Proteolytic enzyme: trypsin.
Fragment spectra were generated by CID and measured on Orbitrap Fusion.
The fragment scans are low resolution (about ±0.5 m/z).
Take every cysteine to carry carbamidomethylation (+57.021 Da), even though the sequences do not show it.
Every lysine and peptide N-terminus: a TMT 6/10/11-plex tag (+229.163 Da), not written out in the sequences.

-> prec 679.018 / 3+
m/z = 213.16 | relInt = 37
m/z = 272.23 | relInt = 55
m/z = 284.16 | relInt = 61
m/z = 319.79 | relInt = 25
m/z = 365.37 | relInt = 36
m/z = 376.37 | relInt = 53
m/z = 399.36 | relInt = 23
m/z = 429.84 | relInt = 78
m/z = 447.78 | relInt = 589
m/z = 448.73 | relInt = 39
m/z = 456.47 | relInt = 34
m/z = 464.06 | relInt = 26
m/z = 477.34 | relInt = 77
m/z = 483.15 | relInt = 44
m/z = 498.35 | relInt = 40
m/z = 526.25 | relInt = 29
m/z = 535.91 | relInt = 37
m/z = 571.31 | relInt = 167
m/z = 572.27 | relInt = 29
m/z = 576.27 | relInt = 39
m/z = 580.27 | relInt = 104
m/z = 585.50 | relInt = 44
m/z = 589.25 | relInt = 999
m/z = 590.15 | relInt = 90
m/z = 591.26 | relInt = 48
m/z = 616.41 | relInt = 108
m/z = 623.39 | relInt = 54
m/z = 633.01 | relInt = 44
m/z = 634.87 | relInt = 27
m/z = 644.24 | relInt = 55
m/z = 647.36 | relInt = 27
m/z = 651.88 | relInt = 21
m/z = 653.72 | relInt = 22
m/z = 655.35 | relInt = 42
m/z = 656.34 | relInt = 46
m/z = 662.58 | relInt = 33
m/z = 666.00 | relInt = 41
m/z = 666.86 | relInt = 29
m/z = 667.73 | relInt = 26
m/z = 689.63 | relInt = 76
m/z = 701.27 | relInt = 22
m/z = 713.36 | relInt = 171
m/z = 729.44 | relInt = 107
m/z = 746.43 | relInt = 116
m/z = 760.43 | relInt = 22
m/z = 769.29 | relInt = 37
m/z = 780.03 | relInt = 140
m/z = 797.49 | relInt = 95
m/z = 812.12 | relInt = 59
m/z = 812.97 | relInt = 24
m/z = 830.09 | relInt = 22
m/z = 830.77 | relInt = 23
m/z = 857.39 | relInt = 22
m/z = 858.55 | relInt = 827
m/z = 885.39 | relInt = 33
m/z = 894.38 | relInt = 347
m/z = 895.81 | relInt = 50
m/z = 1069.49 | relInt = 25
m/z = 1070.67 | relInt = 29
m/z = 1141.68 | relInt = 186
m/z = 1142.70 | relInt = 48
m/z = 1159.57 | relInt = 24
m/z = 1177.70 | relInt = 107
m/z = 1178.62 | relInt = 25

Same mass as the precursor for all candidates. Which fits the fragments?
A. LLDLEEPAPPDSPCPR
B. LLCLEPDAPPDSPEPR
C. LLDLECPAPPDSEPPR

(B)

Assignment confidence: 0.99
Assigned peaks: 272.23 [y2], 498.35 [y4], 797.49 [y7], 894.38 [y8], 447.78 [y8^2], 1177.70 [y11], 589.25 [y11^2], 456.47 [b2], 616.41 [b3], 729.44 [b4], 858.55 [b5], 1070.67 [b7], 1141.68 [b8], 571.31 [b8^2], 1159.57 [y11-H2O], 580.27 [y11-H2O^2], 1142.70 [b8+i], 1178.62 [y11+i]